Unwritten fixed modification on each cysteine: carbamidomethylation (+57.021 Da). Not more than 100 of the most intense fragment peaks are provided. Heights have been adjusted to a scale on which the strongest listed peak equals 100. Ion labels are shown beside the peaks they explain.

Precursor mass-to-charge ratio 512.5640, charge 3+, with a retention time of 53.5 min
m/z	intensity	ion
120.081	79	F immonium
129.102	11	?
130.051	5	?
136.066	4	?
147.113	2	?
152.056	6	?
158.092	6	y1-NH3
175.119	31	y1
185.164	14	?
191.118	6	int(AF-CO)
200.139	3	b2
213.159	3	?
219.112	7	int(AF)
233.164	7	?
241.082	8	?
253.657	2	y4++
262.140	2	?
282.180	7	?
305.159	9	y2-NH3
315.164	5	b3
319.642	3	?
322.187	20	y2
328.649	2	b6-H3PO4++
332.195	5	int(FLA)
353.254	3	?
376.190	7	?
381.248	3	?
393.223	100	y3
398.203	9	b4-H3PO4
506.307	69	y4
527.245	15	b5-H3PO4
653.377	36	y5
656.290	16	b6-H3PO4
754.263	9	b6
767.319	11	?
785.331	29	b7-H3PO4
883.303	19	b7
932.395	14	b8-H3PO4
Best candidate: KADT[Phospho]EEEFLAFR [very strong]
Mods: phosphorylation on T4; Backbone bonds with an ion: 8 of 11; Source protein: Proliferation marker protein Ki-67 (MKI67, P46013); Location: 1761-1772; Species: Homo sapiens; Order taken from the database: K1-A2, T4-E6

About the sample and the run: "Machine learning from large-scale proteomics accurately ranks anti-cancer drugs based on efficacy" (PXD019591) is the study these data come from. Organism of origin: Homo sapiens. The digest was prepared with trypsin. The instrument was Q Exactive Plus.